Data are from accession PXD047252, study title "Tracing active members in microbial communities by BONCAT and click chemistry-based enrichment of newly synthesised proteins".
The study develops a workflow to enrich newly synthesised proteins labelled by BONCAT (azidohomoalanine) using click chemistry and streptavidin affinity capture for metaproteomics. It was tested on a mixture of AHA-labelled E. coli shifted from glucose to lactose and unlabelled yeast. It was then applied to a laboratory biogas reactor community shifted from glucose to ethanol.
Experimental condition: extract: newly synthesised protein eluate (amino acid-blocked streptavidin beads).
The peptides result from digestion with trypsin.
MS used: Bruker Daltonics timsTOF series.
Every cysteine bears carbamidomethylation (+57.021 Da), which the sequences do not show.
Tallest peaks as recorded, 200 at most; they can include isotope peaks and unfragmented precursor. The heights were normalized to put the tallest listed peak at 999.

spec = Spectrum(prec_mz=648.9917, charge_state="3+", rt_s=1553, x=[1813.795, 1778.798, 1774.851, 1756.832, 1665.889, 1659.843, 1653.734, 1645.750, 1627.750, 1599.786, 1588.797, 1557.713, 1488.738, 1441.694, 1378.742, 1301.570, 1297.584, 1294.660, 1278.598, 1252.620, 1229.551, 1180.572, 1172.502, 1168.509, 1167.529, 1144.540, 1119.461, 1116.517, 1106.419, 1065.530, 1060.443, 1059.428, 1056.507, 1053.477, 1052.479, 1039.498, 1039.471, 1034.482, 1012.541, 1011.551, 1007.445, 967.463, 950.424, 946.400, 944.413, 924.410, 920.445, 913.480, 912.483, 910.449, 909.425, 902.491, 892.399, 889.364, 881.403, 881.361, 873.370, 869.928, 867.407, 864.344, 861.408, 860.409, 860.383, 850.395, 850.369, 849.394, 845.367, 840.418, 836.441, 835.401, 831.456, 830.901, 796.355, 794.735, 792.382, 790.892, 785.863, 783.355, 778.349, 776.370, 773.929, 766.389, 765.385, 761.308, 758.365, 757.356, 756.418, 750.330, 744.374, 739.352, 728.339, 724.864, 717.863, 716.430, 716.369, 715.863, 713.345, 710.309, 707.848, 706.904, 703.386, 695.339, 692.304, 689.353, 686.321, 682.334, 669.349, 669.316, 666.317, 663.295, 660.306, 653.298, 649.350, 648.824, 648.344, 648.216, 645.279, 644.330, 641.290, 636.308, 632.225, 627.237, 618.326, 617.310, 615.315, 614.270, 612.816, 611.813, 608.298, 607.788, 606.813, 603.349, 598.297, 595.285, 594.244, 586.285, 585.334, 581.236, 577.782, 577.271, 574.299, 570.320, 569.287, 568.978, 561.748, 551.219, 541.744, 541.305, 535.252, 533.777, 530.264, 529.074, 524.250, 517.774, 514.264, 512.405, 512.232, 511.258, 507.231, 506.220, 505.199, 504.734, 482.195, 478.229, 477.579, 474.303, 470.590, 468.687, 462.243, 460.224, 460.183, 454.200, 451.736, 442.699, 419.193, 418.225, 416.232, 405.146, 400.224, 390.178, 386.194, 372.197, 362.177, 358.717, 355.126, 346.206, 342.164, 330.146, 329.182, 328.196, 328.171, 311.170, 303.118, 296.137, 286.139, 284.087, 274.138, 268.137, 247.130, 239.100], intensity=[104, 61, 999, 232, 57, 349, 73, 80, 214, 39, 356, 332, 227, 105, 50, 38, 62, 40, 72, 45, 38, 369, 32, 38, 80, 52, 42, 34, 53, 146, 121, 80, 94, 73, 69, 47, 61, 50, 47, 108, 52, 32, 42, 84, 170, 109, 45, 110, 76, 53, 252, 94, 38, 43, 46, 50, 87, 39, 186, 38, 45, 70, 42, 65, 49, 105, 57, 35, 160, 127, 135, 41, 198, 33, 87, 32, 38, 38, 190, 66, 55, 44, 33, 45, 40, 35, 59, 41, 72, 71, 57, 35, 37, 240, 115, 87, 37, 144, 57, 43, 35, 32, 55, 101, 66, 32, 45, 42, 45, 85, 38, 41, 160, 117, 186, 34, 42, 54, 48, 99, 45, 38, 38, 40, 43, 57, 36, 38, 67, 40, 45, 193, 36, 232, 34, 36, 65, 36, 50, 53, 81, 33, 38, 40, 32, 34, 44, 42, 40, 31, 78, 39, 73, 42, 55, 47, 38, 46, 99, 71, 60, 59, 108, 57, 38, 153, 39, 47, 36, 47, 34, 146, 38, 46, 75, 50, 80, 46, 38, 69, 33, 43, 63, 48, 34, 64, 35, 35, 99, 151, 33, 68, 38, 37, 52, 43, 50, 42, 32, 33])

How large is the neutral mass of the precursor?
1943.953 Da [(m/z − 1.00728) × 3].

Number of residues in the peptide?
18 residues long.

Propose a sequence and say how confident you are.
GIDATGHIDYADLEKQAK
Assignment confidence: high, 99%

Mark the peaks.
346.206: y3; 474.303: y4; 603.349: y5; 716.430: y6; 358.717: y6++; 831.456: y7; 416.232: y7++; 902.491: y8; 1180.572: y10; 715.863: y12++; 744.374: y13++; 1588.797: y14; 1659.843: y15; 1774.851: y16; 286.139: b3; 765.385: b8; 1229.551: b12; 1599.786: b15; 328.196: y3-H2O; 329.182: y3-NH3; 585.334: y5-H2O; 1756.832: y16-H2O; 296.137: internal-TGH; 716.369: y12++ isotope

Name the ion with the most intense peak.
Peak m/z 1774.851 -> y16: the last 16 residues (DATGHIDYADLEKQAK), charge 1+.